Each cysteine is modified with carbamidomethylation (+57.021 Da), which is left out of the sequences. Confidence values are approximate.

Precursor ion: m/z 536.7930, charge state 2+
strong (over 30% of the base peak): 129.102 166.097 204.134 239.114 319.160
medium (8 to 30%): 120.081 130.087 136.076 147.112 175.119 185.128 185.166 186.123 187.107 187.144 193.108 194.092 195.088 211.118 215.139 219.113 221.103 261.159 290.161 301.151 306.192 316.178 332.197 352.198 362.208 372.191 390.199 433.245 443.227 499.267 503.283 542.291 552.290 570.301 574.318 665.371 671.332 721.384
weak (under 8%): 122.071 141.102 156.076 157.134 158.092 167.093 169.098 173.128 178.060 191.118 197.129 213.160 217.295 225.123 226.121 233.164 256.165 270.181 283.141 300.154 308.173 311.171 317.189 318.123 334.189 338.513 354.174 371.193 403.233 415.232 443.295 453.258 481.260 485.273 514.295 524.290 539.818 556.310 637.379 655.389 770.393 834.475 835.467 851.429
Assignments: 120.081 F immonium, 129.102 y1-H2O, 130.087 y1-NH3, 147.112 y1, 157.134 AL-CO internal, 185.128 AL internal, 186.123 y2-H2O, 187.107 y2-NH3, 187.144 TL-CO internal, 191.118 FA-CO internal, 197.129 TL-H2O internal, 204.134 y2, 211.118 a2, 215.139 TL internal, 219.113 FA internal, 221.103 b2-H2O, 233.164 LF-CO internal, 239.114 b2, 256.165 ALA internal, 261.159 LF internal, 300.154 LAD internal, 301.151 y3-H2O, 319.160 y3, 332.197 LFA internal, 334.189 b3-H2O, 352.198 b3, 362.208 TLF internal, 371.193 ALAD internal, 372.191 y4-H2O, 390.199 y4, 403.233 FALA internal, 433.245 TLFA internal, 481.260 b4-H2O, 485.273 y5-H2O, 499.267 b4, 503.283 y5, 552.290 b5-H2O, 556.310 y6-H2O, 570.301 b5, 574.318 y6, 665.371 b6-H2O, 721.384 y7, 834.475 y8, 851.429 b8-H2O
Top hit: HTLFALADGK, probability 0.99
Modifications: none
Molecular formula: C49H77N13O14
Calculated mass: 1071.5713 Da
Precursor error: +0.1 ppm
Explained intensity: 68%
Cleavages seen: 8 of 9
Termini: one end was not made by the enzyme
Order not shown by the fragments: H1-T2

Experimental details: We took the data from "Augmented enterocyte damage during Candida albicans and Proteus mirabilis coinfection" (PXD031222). Species in the dataset: Candida albicans and Proteus mirabilis HI4320. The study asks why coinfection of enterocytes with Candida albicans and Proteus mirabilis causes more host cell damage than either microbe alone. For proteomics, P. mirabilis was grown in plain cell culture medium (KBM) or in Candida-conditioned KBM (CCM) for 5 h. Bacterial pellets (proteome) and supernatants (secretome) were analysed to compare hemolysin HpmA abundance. Sample conditions: strain: HI4320; medium: KBM cell culture medium; treatment: none (unconditioned medium); time: 5 h. Proteolytic enzyme: trypsin. The data come from Q Exactive HF.